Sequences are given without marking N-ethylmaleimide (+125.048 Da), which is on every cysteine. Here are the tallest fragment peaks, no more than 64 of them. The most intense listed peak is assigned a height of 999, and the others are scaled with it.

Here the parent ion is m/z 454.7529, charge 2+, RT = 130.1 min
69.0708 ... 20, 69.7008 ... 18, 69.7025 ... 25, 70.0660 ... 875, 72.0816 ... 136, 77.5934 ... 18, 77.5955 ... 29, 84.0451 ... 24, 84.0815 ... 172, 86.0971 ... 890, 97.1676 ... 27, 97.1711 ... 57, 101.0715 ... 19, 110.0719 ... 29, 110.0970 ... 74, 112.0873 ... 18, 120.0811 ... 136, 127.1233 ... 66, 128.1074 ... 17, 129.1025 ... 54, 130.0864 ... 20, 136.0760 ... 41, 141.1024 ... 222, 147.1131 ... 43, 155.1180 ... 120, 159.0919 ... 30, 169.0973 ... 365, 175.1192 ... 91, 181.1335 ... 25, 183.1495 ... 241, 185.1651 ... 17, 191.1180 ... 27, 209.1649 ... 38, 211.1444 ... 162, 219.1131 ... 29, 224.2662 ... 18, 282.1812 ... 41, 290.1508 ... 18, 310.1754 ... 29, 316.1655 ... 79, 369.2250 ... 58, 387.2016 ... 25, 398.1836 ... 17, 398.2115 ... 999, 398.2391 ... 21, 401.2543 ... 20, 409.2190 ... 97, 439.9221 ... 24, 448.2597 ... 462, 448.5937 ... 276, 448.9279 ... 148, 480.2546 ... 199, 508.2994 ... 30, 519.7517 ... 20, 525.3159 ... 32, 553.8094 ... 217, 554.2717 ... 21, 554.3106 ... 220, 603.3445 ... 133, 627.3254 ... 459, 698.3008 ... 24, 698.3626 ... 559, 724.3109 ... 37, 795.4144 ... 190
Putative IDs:
  LPAFAFSR	99%
Modified residues: none
Formula: C44H65N11O10
Precursor mass error: -0.4 ppm
Backbone bonds with an ion: 6 of 7
From protein: Krueppel homolog 2 (Kr-h2, Q9V447)
Protein positions: 99-106
Protein's organism: Drosophila melanogaster
Measured neutral mass: 907.491 Da
Stretches of unproven order: F6-S7
Peak assignments: [(175.1192, "y1"), (409.2190, "y3"), (480.2546, "y4"), (627.3254, "y5"), (698.3626, "y6"), (795.4144, "y7"), (398.2115, "y7^2"), (211.1444, "b2"), (282.1812, "b3"), (183.1495, "a2"), (141.1024, "internal PA-CO"), (169.0973, "internal PA"), (191.1180, "internal AF-CO"), (219.1131, "internal AF"), (290.1508, "internal AFA"), (316.1655, "internal PAF"), (387.2016, "internal PAFA"), (70.0660, "Imm-P"), (86.0971, "Imm-L/I"), (112.0873, "Imm-R-NH3"), (120.0811, "Imm-F")]

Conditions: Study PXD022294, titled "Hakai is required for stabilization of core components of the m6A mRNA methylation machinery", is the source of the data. This sample is of Drosophila melanogaster origin. Sample details: strain: S2R+; material: cells; genotype: control knockdown (lacZ dsRNA). Proteolysis was carried out with trypsin. Instrument: Q Exactive Plus, HCD.